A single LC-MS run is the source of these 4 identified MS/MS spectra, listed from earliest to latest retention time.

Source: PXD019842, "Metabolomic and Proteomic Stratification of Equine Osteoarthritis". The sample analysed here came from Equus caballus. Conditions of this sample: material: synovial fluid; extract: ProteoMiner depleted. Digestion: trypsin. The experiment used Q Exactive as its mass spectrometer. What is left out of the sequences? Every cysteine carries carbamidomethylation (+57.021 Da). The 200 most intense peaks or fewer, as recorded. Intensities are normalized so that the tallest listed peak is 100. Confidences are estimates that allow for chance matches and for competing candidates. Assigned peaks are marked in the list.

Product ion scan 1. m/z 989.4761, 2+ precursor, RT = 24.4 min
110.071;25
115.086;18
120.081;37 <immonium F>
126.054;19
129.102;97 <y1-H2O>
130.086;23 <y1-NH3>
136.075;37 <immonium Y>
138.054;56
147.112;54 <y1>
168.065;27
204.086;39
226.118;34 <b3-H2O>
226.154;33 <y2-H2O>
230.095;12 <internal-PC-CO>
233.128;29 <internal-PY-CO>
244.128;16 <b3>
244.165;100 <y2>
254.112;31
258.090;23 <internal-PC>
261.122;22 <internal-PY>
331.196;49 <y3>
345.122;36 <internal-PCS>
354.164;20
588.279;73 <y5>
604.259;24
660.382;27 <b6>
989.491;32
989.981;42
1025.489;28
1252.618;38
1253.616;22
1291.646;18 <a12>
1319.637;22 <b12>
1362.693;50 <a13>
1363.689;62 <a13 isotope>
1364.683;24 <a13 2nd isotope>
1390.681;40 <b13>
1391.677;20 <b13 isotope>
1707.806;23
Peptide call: GSVFLRNPYGNNAPCSPK (good, 90%)
Intensity explained: 68%

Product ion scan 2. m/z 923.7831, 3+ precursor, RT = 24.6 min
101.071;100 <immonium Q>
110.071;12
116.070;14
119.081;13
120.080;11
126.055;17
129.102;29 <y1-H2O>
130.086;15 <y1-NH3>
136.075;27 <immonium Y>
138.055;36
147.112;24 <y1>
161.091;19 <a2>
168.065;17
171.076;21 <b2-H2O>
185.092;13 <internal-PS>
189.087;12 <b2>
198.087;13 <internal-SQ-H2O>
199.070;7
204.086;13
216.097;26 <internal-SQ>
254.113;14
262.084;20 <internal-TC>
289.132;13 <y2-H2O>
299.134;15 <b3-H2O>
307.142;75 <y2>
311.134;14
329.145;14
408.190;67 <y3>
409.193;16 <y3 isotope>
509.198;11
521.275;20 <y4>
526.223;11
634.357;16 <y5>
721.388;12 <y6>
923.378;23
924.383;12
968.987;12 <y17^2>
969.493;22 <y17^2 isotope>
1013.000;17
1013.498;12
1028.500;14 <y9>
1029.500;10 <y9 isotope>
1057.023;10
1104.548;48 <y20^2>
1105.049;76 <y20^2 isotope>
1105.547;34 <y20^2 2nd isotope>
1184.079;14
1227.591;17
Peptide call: TSQSGTPSSPTPRENTISGYSLLTCK (good, 90%)
Intensity explained: 71%

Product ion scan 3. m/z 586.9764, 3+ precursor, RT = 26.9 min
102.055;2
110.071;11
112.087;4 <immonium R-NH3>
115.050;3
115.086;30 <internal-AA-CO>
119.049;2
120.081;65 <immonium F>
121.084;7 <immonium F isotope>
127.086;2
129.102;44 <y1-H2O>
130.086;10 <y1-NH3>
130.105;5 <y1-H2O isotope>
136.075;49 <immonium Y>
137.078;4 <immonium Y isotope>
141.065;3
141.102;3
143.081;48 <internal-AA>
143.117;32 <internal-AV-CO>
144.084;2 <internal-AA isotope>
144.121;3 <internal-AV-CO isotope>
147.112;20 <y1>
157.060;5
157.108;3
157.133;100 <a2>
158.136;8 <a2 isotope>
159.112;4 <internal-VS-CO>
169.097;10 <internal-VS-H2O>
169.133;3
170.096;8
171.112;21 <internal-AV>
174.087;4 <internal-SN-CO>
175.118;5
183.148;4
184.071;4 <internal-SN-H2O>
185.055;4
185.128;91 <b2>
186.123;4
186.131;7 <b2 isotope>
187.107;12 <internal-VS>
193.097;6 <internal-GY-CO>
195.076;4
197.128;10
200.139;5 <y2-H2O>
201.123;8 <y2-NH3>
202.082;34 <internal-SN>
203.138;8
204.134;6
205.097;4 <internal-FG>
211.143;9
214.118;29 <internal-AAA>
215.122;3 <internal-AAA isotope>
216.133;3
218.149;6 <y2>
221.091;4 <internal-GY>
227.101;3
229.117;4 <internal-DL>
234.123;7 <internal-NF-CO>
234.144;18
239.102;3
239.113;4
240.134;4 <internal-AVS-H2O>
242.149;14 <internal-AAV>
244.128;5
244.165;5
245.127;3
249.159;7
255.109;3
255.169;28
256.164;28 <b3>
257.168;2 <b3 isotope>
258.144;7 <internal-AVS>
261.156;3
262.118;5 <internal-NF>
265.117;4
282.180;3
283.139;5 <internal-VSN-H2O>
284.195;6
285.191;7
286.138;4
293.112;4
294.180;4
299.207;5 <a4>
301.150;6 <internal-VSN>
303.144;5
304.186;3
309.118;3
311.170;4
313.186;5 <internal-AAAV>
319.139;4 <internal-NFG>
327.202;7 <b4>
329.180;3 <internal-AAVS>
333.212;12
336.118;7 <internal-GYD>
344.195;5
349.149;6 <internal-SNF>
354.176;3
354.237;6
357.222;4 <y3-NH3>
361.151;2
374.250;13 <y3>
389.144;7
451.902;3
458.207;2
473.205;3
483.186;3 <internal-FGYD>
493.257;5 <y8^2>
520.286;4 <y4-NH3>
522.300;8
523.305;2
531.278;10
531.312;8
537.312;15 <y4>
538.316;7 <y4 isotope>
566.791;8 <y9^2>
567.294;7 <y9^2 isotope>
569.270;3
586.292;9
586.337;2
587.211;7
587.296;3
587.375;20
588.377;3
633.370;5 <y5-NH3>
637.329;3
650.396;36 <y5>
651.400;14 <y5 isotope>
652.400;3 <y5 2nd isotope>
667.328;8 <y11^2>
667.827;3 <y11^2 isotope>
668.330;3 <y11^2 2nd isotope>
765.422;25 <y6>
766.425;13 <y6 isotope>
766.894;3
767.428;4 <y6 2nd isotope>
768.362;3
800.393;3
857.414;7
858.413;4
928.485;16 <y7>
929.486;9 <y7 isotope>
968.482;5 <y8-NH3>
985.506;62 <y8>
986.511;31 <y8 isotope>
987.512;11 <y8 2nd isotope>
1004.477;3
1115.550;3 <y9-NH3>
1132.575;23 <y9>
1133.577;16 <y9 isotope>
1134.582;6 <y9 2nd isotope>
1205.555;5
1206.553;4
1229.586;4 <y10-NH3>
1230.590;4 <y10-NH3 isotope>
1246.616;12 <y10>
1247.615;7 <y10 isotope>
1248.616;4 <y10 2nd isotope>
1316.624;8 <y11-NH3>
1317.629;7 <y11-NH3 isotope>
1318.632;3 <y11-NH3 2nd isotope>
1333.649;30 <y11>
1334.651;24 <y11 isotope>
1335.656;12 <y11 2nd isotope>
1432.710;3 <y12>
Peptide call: LAAAVSNFGYDLYRAK (firm, 99%)
Intensity explained: 77%

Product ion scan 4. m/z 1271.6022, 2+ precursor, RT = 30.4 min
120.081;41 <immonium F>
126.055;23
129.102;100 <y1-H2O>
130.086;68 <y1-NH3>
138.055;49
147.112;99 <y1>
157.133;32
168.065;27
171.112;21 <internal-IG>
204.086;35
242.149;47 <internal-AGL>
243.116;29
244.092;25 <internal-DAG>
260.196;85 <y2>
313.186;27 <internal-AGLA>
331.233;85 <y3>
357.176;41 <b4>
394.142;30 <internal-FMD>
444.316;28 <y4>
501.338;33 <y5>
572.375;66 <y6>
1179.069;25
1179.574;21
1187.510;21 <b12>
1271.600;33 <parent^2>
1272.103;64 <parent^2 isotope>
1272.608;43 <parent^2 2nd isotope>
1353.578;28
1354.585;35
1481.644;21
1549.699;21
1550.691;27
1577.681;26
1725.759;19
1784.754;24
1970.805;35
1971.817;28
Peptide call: ADIGCTPGSGRDYAGVFMDAGLALK (good, 90%)
Intensity explained: 65%